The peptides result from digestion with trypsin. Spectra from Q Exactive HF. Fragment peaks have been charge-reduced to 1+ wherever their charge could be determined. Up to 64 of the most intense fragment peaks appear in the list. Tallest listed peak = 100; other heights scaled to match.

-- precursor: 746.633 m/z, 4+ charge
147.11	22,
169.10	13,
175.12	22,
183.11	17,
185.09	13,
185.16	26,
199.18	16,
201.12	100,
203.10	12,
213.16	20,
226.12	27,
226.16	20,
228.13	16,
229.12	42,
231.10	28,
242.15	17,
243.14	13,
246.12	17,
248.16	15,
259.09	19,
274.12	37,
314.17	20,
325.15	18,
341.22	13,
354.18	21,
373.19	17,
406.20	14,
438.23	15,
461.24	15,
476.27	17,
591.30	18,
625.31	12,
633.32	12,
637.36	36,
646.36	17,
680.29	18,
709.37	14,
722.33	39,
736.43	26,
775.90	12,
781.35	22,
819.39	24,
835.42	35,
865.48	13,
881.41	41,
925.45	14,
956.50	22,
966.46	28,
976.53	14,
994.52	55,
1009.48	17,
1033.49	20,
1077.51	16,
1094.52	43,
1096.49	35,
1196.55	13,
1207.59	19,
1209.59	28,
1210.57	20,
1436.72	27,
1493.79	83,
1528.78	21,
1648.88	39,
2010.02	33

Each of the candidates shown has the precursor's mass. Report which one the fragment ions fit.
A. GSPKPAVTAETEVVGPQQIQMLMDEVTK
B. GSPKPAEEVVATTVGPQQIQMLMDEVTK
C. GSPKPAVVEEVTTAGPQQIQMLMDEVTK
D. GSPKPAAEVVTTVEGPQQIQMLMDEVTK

C, i.e. GSPKPAVVEEVTTAGPQQIQMLMDEVTK.

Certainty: high
Ions assigned:
y1+	147.11
AGP internal	226.12
y2+	248.16
PQQ internal	354.18
IQM internal	373.19
y4+	476.27
y5+	591.30
b7+	637.36
y6+	722.33
b8+	736.43
y7+	835.42
b9+	865.48
y8+	966.46
b10-H2O+	976.53
b10+	994.52
y9-NH3+	1077.51
y9+	1094.52
y10+	1207.59
b17+	1648.88